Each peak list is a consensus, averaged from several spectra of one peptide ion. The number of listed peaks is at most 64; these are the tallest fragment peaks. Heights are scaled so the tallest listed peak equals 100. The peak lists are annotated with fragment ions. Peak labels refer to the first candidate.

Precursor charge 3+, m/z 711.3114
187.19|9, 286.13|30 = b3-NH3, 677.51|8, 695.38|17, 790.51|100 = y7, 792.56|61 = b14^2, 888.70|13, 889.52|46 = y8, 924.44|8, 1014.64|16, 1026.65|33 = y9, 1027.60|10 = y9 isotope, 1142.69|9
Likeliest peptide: NGMEVEDSEDHVQLSTADR
Confidence in the match: weak, 60%
Not ruled out: -

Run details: Source organism: Zea mays. MS2 fragmentation method: HCD. Low-resolution MS/MS; allow 0.5 m/z on fragment masses.